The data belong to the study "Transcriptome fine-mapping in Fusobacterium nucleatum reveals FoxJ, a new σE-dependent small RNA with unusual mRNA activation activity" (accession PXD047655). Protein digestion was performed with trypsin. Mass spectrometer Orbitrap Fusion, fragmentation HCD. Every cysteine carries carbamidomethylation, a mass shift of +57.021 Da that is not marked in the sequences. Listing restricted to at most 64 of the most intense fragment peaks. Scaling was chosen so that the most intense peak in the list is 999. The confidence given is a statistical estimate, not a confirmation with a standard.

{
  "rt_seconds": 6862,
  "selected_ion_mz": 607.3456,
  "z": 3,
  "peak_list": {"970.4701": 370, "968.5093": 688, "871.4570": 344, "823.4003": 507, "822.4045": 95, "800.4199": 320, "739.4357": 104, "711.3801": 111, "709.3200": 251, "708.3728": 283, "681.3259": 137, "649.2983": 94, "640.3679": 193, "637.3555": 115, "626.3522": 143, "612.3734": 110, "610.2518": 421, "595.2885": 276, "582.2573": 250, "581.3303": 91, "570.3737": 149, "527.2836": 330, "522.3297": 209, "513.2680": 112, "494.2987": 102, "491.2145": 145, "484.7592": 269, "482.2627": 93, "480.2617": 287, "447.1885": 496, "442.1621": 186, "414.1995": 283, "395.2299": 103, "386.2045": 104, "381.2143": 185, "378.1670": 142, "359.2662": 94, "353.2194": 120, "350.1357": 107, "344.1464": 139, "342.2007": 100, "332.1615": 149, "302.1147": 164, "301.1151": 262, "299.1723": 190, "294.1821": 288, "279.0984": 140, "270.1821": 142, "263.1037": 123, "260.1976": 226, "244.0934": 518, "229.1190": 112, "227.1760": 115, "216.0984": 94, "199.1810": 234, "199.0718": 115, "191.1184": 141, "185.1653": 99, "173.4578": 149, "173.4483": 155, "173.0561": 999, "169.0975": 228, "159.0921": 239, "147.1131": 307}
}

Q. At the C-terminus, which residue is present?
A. Lysine (K)

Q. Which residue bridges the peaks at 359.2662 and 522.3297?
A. The step is 163.0635; tyrosine (Y) has residue mass 163.0633 and matches it.

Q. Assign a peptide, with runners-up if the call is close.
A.
- ILDQGLVLPAYDYVLK - 0.99

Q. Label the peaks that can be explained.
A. {"147.11": "y1", "199.18": "a2", "227.18": "b2", "260.20": "y2", "270.18": "int(GLV)", "299.17": "int(QGL)", "301.12": "int(DQG)", "332.16": "int(PAY)", "342.20": "b3", "350.14": "int(AYD)", "359.27": "y3", "378.17": "int(DYV)", "414.20": "int(LDQG)", "442.16": "int(YDY)", "447.19": "int(PAYD)", "484.76": "y8^2", "522.33": "y4", "527.28": "b5", "610.25": "int(PAYDY)", "612.37": "a6", "637.36": "y5", "640.37": "b6", "709.32": "int(PAYDYV)", "739.44": "b7", "800.42": "y6", "871.46": "y7", "968.51": "y8"}
Likely also present: DGAFDIDWFK/2 at m/z 607.28, with b2 173.06, b3 244.09, y2 294.18, y3 480.26, y4 595.29, y5 708.37, y6 823.40, y7 970.47